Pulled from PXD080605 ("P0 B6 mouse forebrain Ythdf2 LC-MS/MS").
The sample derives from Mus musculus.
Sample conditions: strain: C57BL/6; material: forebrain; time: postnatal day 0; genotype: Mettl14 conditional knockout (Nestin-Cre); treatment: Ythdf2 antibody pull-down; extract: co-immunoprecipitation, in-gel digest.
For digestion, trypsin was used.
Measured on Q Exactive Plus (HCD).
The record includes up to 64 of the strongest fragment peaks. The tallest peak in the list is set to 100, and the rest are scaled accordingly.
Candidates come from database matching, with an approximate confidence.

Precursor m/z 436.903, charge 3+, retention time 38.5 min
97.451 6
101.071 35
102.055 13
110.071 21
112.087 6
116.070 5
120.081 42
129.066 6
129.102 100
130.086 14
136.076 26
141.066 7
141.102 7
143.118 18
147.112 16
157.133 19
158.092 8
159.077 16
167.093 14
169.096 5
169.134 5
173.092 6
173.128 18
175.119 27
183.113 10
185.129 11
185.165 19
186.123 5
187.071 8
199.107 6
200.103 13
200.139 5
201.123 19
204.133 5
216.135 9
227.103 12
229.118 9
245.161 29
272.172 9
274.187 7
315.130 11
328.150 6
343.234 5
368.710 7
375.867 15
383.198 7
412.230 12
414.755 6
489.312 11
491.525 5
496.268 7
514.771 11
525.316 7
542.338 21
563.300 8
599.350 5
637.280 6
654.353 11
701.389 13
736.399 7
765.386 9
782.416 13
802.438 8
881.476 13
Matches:
- LDAQVQELH(cam)AK, fair, 75%
Precursor neutral mass: 1307.687 Da
Annotation:
y1-H2O	129.102
imm Q	101.071
imm H	110.071
a2	201.123
y1	147.112
y1-NH3	130.086
imm E	102.055
y7	881.476
y6	782.416
y3	412.230
y5	654.353
y6-NH3	765.386
b2	229.118
y4	525.316
y8-H2O++	496.268
y6-NH3++	383.198
y2-H2O	200.139